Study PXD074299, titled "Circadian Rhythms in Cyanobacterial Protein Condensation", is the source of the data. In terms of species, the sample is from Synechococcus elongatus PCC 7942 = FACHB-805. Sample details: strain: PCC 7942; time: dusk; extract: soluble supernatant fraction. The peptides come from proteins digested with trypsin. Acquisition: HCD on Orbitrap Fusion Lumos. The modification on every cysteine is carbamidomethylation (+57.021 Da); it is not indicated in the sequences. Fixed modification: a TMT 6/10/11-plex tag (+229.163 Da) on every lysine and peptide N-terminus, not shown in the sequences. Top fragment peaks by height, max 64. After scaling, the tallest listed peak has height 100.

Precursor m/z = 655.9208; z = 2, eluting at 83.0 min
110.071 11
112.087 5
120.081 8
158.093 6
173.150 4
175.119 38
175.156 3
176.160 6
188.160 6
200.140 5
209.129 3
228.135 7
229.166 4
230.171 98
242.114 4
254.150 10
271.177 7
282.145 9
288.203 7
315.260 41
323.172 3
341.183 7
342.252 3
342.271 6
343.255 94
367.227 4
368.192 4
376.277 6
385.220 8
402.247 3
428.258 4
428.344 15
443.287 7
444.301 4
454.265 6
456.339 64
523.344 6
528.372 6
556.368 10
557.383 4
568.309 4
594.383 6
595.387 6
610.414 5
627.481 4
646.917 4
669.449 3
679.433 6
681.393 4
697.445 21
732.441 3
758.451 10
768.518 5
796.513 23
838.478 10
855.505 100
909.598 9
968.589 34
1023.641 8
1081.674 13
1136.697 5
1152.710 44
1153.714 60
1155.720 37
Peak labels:
175.119: y1
288.203: y2
402.247: y3
758.451: y7
855.505: y8
428.258: y8 2+
968.589: y9
343.255: b1
456.339: b2
610.414: b4
697.445: b5
796.513: b6
909.598: b7
1023.641: b8
158.093: y1-NH3
271.177: y2-NH3
385.220: y3-NH3
838.478: y8-NH3
679.433: b5-H2O
315.260: a1
428.344: a2
669.449: a5
768.518: a6
646.917: p-H2O 2+
200.140: internal LN-CO
228.135: internal LN
242.114: internal PGS
341.183: internal PGSV
454.265: internal PGSVL
568.309: internal PGSVLN
112.087: imm R-NH3
230.171: intact tag
Leading candidate: LLPGSVLNLR
Confidence in the match: very high, 99%
Other contenders: none close
PTMs: only the fixed ones; Formula: C57[13C]4H108N15[15N]O15; Explained intensity: 68%; Cleavages seen: 9 of 9; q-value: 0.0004; Protein: Nitrogen assimilation regulatory protein (Synpcc7942_1527, Q31N12); Residues: 73-82; Protein's organism: Synechococcus elongatus; Observed mass: 1309.827 Da